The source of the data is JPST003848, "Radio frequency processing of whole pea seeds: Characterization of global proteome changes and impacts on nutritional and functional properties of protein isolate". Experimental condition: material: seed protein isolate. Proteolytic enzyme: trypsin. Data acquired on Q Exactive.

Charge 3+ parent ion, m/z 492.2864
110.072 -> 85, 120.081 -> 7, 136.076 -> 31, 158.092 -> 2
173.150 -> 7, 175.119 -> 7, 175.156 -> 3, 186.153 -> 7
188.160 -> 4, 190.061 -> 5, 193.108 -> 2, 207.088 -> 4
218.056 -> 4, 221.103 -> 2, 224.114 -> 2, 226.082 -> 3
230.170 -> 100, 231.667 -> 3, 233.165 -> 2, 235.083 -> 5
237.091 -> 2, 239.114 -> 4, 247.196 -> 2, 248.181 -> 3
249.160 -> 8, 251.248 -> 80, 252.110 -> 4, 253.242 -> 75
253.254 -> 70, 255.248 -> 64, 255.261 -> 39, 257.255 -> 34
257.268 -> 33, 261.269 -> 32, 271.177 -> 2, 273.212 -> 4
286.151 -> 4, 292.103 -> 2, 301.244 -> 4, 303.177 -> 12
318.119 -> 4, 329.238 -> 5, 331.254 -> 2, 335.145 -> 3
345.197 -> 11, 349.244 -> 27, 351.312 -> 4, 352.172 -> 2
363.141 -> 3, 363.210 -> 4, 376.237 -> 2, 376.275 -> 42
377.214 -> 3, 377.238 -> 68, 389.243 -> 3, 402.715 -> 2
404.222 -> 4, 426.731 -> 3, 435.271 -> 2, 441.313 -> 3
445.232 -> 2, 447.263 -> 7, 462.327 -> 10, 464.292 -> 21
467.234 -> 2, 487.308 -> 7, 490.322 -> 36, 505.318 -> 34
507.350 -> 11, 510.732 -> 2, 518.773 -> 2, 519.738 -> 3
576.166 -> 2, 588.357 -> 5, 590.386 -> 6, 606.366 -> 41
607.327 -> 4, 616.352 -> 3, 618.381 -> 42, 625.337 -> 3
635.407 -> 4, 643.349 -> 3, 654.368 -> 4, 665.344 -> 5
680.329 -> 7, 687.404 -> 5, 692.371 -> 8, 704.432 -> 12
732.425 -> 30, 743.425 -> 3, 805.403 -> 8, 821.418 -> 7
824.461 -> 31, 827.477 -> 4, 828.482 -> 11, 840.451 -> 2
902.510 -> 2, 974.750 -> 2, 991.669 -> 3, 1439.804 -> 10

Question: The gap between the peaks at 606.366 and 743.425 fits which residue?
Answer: The distance between the peaks is 137.059, which fits the residue mass of histidine (H), 137.059.

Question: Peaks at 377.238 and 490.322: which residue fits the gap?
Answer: Observed 113.084, residue mass 113.084, matched to leucine or isoleucine (L/I).

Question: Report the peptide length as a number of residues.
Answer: Number of residues: 8.

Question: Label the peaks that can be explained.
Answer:
whole tag 230.17
imm. H 110.07
b1 377.24
y1 376.28
b3 618.38
y3 606.37
b2 490.32
y2 505.32
b4 732.43
a1 349.24
a4 704.43
a2 462.33
imm. F 120.08
y2-H2O 487.31
a3 590.39
y3-H2O 588.36
y4-H2O++ 363.21
b5-NH3++ 426.73
y4 743.43

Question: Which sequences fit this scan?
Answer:
1. [TMT6plex]-FIQNHTEK[TMT6plex] (99%)

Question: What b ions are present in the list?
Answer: b1, b2, b3 and b4.

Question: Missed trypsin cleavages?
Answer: None.

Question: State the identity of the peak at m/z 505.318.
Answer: m/z 505.318 = y2; the last 2 residues (EK), charge 1+.

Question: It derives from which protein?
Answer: Methylthioribose-1-phosphate isomerase (KIW84_013725, A0A9D5BKZ2, Pisum sativum), residues 158 to 165 (other genes whose proteins hold it: 1).